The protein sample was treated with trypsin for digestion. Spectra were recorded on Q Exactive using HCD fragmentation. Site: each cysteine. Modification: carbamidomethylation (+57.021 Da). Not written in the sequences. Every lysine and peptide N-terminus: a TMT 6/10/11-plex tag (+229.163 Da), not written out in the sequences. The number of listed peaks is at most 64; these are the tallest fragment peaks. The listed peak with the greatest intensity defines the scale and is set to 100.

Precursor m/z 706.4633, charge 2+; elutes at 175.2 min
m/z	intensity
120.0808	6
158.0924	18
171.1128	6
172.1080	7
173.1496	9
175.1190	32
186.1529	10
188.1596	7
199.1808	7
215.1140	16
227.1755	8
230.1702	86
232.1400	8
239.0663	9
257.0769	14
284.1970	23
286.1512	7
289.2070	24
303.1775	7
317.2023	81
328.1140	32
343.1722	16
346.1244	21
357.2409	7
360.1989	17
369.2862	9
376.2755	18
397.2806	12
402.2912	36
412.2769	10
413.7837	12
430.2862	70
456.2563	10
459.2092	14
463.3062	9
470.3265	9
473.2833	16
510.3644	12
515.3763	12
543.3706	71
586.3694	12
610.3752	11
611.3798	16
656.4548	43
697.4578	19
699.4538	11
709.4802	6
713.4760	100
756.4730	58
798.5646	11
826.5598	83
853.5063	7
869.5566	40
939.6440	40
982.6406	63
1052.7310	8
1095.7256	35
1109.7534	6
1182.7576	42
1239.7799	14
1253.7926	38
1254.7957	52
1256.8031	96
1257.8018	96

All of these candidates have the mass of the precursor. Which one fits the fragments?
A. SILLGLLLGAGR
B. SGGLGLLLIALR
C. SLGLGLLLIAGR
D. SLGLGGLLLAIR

A
Count the b and y ions that match: 20 for A, 3 for B, 9 for C and 6 for D.

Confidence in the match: 99%
Ions assigned: 175.12 y1; 232.14 y2; 303.18 y3; 360.20 y4; 473.28 y5; 586.37 y6; 699.45 y7; 756.47 y8; 869.56 y9; 982.64 y10; 1095.73 y11; 317.20 b1; 430.29 b2; 543.37 b3; 656.45 b4; 713.48 b5; 826.56 b6; 939.64 b7; 1052.73 b8; 1109.75 b9; 158.09 y1-NH3; 215.11 y2-NH3; 286.15 y3-NH3; 343.17 y4-NH3; 456.26 y5-NH3; 412.28 b2-H2O; 289.21 a1; 402.29 a2; 515.38 a3; 798.56 a6; 697.46 p-H2O^2; 171.11 int(LG); 199.18 int(IL-CO); 227.18 int(IL); 284.20 int(LLG); 397.28 int(ILLG); 230.17 cleaved tag